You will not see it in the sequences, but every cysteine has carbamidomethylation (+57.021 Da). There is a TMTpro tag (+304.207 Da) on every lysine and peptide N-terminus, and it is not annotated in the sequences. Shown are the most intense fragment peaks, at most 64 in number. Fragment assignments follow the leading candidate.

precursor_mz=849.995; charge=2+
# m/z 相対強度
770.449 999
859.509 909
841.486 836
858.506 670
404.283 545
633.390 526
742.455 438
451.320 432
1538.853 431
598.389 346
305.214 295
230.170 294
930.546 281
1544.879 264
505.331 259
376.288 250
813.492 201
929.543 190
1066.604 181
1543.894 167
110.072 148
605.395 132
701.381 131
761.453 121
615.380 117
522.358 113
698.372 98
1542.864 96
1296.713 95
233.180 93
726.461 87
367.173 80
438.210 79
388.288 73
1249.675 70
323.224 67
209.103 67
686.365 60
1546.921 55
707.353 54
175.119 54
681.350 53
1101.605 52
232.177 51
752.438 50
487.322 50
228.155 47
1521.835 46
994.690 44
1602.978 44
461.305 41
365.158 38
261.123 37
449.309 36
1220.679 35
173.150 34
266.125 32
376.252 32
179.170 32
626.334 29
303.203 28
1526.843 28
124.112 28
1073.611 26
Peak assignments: 451.320 -> y_1 +K, 598.389 -> y_2 +F, 761.453 -> y_3 +Y, 858.506 -> y_4 +P, 929.543 -> y_5 +A, 1066.604 -> y_6 +H, 404.283 -> b_1 +V, 505.331 -> b_2 +T, 633.390 -> b_3 +Q, 770.449 -> b_4 +H, 841.486 -> b_5 +A, 1101.605 -> b_7 +PY, 487.322 -> b_2-H2O, 615.380 -> b_3-H2O, 752.438 -> b_4-H2O, 376.288 -> a_1, 605.395 -> a_3, 742.455 -> a_4, 813.492 -> a_5, 1073.611 -> a_7, 209.103 -> int(HA), 261.123 -> int(PY), 266.125 -> int(QH), 367.173 -> int(TQH), 438.210 -> int(TQHA), 110.072 -> imm. H, 305.214 -> cleaved tag
Matches:
  VTQHAPYFK (0.99)
Mods: only the fixed ones | Theoretical neutral mass: 1697.9750 Da | Matched intensity: 63% | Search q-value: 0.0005 | Protein: Thioredoxin-dependent peroxide reductase, mitochondrial (PRDX3, P30048) | Cleavage: one end was not made by the enzyme | Order taken from the database: none

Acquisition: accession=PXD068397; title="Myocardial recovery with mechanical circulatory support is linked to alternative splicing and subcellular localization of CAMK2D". The specimen is from Homo sapiens. The proteins were cleaved with trypsin. Data acquired on Q Exactive HF-X. Note that fragments of known charge are reported as if singly charged.